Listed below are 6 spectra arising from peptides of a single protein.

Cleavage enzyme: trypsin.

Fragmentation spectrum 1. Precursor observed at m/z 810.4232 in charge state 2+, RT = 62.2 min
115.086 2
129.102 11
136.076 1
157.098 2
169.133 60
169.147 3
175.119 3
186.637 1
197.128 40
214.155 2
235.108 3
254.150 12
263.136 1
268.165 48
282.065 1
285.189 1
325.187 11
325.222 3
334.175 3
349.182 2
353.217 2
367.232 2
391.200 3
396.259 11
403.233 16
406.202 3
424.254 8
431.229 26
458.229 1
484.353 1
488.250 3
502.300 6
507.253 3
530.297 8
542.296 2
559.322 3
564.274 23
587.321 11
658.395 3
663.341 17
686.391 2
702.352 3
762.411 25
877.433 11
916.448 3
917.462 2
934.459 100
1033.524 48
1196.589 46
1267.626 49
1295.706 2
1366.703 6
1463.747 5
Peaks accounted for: y1+ at 175.119, y3+ at 349.182, y4+ at 406.202, y5+ at 507.253, y6+ at 564.274, y7+ at 663.341, y8+ at 762.411, y9+ at 877.433, y10+ at 934.459, y11+ at 1033.524, y12+ at 1196.589, y13+ at 1267.626, y14+ at 1366.703, y15+ at 1463.747, b2+ at 157.098, b3+ at 254.150, b4+ at 353.217, b5+ at 424.254, b6+ at 587.321, b7+ at 686.391, y10-H2O+ at 916.448, a2+ at 129.102, a4+ at 325.222, a5+ at 396.259, a6+ at 559.322, a7+ at 658.395, internal VP-CO at 169.133, internal VP at 197.128, internal AY at 235.108, internal YV at 263.136, internal PVA at 268.165, internal VAY at 334.175, internal VPVA at 367.232, internal AYVG at 391.200, internal PVAY at 431.229, internal PVAYV at 530.297, immonium Y at 136.076
Candidate peptides:
1) GVPVAYVGDVVGTGSSR (high, 99%)

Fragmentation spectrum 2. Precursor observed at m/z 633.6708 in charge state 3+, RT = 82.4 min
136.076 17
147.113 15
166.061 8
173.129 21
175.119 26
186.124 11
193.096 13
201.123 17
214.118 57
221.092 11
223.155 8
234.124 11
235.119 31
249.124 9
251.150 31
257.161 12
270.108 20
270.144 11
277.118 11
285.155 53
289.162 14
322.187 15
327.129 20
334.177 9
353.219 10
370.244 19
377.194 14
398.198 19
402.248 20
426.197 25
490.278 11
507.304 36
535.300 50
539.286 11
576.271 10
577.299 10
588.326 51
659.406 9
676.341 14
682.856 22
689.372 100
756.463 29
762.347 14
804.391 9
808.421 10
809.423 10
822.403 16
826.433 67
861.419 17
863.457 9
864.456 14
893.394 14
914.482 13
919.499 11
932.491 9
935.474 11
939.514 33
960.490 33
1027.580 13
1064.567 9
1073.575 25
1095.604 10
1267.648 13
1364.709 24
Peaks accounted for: y1+ at 175.119, y2+ at 289.162, y3+ at 402.248, y4+ at 588.326, y6+ at 826.433, y7+ at 939.514, y9+ at 1095.604, y11+ at 1267.648, y12+ at 1364.709, y12++ at 682.856, b3+ at 214.118, b4+ at 285.155, b6+ at 535.300, b8+ at 689.372, b9+ at 804.391, b10+ at 861.419, b11+ at 960.490, b12+ at 1073.575, y6-H2O+ at 808.421, a3+ at 186.124, a4+ at 257.161, a6+ at 507.304, a11+ at 932.491, internal LH-CO at 223.155, internal HP at 235.119, internal LH at 251.150, internal PGD at 270.108, internal ALH at 322.187, internal PGDG at 327.129, internal PGDGV at 426.197, internal PGDGVI at 539.286, y6-H2O+ iso1 at 809.423
Candidate peptides:
1) GGVALHPGDGVIHTWLNR (high, 99%)

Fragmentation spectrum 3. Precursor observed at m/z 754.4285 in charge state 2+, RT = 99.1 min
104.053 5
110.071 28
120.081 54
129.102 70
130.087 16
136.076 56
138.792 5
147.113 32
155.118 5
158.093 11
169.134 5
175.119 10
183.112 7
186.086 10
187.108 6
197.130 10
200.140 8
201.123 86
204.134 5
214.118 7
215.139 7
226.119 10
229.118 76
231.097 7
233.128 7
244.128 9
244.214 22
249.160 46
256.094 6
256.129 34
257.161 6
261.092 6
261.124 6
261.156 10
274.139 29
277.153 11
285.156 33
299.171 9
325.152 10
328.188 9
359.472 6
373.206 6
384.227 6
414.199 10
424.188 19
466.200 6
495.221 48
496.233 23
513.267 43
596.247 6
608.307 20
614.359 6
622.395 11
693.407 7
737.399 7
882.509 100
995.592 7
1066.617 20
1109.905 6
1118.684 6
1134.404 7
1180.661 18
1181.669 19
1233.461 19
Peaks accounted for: y1+ at 147.113, y5+ at 622.395, y7+ at 882.509, y8+ at 995.592, b2+ at 229.118, b3+ at 328.188, b5+ at 513.267, y1-H2O+ at 129.102, y1-NH3+ at 130.087, a2+ at 201.123, internal NA-CO at 158.093, internal NA at 186.086, internal VN at 214.118, internal PY-CO at 233.128, internal PY at 261.124, internal VNA at 285.156, internal NAI at 299.171, internal PYY at 424.188, internal PYYA at 495.221, internal PYYAI at 608.307, immonium Y at 136.076
Candidate peptides:
1) DLVNAIPYYAIKK (high, 99%)

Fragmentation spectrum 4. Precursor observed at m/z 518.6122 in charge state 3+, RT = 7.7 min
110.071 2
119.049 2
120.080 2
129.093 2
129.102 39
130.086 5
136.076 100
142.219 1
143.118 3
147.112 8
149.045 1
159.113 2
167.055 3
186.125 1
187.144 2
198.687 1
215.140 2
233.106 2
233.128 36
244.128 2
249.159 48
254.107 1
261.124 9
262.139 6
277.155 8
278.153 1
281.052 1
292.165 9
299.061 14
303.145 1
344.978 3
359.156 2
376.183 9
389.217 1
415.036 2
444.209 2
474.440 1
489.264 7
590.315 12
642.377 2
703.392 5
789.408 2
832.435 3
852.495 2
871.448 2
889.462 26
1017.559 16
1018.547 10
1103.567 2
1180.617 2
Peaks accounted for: y1+ at 147.112, y2+ at 262.139, y3+ at 376.183, y4+ at 489.264, y5+ at 590.315, y6+ at 703.392, y7+ at 832.435, y8+ at 889.462, y9+ at 1017.559, y10+ at 1180.617, b2+ at 277.155, y1-H2O+ at 129.102, y1-NH3+ at 130.086, y2-H2O+ at 244.128, y3-NH3+ at 359.156, y8-H2O+ at 871.448, a2+ at 249.159, internal KG at 186.125, internal IT-CO at 187.144, internal IT at 215.140, internal YP-CO at 233.128, internal YP at 261.124, internal YK at 292.165, internal PYK at 389.217, internal TLND at 444.209, immonium Y at 136.076
Candidate peptides:
1) IYPYKGEITLNDK (high, 99%)

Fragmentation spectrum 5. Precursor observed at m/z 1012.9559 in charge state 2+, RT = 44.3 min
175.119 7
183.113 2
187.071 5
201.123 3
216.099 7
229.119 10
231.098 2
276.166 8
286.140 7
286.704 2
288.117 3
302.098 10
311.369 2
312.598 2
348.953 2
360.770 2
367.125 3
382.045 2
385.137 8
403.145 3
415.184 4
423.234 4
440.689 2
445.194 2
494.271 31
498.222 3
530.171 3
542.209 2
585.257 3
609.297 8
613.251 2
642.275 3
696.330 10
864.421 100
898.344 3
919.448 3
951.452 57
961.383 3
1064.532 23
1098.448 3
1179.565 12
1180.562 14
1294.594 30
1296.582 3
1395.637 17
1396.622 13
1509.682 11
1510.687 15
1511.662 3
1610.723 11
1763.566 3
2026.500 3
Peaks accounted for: y1+ at 175.119, y2+ at 276.166, y3+ at 423.234, y4+ at 494.271, y5+ at 609.297, y6+ at 696.330, y8+ at 864.421, y9+ at 951.452, y10+ at 1064.532, y11+ at 1179.565, y12+ at 1294.594, y13+ at 1395.637, y14+ at 1509.682, y15+ at 1610.723, b2+ at 229.119, b3+ at 286.140, b4+ at 415.184, b9+ at 961.383, b5-H2O+ at 498.222, b6-NH3+ at 613.251, a2+ at 201.123, internal GE at 187.071, internal TN at 216.099, internal ET at 231.098, internal GET at 288.117, internal DGE at 302.098, internal DGET at 403.145, internal TDDL at 445.194, y11+ iso1 at 1180.562, y14+ iso1 at 1510.687
Candidate peptides:
1) IDGETNTDDLSPASDAFTR (high, 99%)

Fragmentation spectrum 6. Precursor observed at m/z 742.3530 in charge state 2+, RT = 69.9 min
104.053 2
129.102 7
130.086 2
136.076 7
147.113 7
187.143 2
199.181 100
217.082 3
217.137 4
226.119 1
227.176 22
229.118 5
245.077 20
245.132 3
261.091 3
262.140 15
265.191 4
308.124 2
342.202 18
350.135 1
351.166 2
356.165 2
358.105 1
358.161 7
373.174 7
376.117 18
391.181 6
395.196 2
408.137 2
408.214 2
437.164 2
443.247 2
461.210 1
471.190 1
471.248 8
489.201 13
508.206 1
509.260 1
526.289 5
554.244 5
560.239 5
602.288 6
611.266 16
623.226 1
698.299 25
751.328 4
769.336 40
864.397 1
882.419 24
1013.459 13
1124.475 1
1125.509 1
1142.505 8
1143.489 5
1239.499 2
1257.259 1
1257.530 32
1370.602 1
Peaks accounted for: y1+ at 147.113, y2+ at 262.140, y3+ at 391.181, y4+ at 554.244, y5+ at 611.266, y6+ at 698.299, y7+ at 769.336, y8+ at 882.419, y9+ at 1013.459, y10+ at 1142.505, y11+ at 1257.530, y12+ at 1370.602, b2+ at 227.176, b3+ at 342.202, b4+ at 471.248, b5+ at 602.288, y1-H2O+ at 129.102, y1-NH3+ at 130.086, y3-H2O+ at 373.174, y7-H2O+ at 751.328, a2+ at 199.181, a4+ at 443.247, internal DE-CO at 217.082, internal MI-CO at 217.137, internal ID at 229.118, internal DE at 245.077, internal MI at 245.132, internal EM at 261.091, internal SGY at 308.124, internal GYE at 350.135, internal DEM-H2O at 358.105, internal IDE at 358.161, internal DEM at 376.117, internal YED at 408.137, internal SGYE at 437.164, internal IDEM at 489.201, immonium M at 104.053, immonium Y at 136.076
Candidate peptides:
1) LIDEMIASGYEDK (high, 99%)

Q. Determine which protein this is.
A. Aconitate hydratase B (acnB, P56418, Helicobacter pylori).

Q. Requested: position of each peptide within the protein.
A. IDGETNTDDLSPASDAFTR (176-194), GVPVAYVGDVVGTGSSR (223-239), IYPYKGEITLNDK (302-314), GGVALHPGDGVIHTWLNR (459-476), DLVNAIPYYAIKK (539-551), LIDEMIASGYEDK (617-629).

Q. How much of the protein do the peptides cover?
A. Coverage = 93/852 residues = 11%.